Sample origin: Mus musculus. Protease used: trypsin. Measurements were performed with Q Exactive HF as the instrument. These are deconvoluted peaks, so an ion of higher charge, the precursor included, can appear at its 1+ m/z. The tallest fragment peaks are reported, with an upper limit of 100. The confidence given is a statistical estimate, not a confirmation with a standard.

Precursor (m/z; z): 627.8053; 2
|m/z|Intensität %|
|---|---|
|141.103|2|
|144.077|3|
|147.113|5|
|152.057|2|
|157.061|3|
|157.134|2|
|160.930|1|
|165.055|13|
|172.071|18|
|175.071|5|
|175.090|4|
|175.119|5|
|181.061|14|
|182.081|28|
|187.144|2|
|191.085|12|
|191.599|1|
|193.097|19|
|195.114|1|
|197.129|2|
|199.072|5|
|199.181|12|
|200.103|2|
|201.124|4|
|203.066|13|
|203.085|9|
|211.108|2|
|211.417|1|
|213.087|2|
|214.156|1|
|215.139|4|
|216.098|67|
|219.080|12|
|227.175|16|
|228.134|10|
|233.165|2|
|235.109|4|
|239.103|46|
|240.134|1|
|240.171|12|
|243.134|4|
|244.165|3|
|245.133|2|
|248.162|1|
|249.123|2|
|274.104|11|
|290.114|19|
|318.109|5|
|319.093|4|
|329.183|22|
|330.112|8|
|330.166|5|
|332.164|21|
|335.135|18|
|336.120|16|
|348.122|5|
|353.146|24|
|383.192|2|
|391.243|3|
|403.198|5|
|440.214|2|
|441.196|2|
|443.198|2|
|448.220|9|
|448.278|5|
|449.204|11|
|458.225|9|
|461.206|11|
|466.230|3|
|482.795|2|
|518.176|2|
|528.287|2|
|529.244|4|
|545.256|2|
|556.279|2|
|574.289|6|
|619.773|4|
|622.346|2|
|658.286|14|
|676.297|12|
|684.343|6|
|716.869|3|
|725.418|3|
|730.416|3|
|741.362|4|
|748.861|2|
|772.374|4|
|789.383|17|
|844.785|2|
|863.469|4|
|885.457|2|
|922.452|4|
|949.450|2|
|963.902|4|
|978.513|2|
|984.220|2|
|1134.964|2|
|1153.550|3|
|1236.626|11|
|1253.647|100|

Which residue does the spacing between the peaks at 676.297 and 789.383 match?
The gap is 113.086, which matches leucine or isoleucine (L/I), residue mass 113.084.

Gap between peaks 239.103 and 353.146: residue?
The peaks are 114.043 apart, matching asparagine (N) with residue mass 114.043.

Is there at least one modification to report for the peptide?
No, nothing to report.

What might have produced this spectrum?
SQIESMLINGY, probability 99%

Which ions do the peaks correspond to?
182.081 (y1); 239.103 (y2); 353.146 (y3); 466.230 (y4); 216.098 (b2); 329.183 (b3); 458.225 (b4); 545.256 (b5); 676.297 (b6); 789.383 (b7); 335.135 (y3-H2O); 336.120 (y3-NH3); 448.220 (y4-H2O); 449.204 (y4-NH3); 199.072 (b2-NH3); 440.214 (b4-H2O); 441.196 (b4-NH3); 658.286 (b6-H2O); 330.112 (int. ESM-H2O); 330.166 (int. IES); 332.164 (int. SML); 348.122 (int. ESM); 461.206 (int. IESM)

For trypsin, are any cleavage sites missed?
No missed sites.

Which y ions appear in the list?
y1, y2, y3 and y4.

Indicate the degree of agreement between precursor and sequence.
A theoretical m/z of 627.8054 puts the error at -0.1 ppm.

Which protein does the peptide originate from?
T-complex protein 1 subunit alpha (Tcp1, P11983), residues 204 to 214.